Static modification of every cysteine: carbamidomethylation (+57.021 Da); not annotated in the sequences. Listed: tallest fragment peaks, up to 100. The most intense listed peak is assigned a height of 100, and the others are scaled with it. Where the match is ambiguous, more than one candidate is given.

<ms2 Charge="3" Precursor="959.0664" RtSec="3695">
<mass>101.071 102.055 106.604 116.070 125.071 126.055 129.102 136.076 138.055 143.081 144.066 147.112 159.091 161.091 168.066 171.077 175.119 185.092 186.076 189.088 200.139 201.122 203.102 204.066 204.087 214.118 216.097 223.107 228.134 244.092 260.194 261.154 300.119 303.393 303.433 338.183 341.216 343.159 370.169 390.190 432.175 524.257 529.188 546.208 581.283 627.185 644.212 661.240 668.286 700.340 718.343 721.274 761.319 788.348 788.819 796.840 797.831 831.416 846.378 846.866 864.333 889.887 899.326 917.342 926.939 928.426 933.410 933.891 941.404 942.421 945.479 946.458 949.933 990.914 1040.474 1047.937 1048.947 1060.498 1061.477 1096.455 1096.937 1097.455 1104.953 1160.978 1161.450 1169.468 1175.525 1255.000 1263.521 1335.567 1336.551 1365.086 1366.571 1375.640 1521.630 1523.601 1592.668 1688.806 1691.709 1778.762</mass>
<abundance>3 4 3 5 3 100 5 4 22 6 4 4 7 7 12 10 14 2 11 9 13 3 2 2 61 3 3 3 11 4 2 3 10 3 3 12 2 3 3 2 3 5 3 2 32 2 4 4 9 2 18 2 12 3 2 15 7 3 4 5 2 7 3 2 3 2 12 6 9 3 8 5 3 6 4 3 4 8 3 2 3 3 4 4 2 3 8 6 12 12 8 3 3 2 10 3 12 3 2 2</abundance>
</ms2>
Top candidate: EGAGM(ox)EENNIINDDNK carrying about 1095 Da of N-glycan of unsettled composition, taking the precursor as the M+1 isotope peak
How sure: fairly high
Measured neutral mass: 2874.177 Da
Matched peaks: 102.055 (a1), 129.102 (y1-H2O), 138.055 (ox HexNAc fragment), 144.066 (ox HexNAc fragment), 147.112 (y1), 168.066 (ox HexNAc-2H2O), 186.076 (ox HexNAc-H2O), 204.087 (ox HexNAc), 261.154 (y2), 341.216 (int(NII)), 343.159 (int(IND)), 700.340 (y6-H2O), 718.343 (y6), 761.319 (y13(2+)), 788.348 (y14-NH3(2+)), 796.840 (y14(2+)), 831.416 (y7), 889.887 (Y0(2+)), 928.426 (y8-NH3), 945.479 (y8), 1255.000 (Y4(2+)), 1521.630 (y13), 1592.668 (y14), 1778.762 (Y0)

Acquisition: The sample was digested using trypsin. Frag. method: HCD.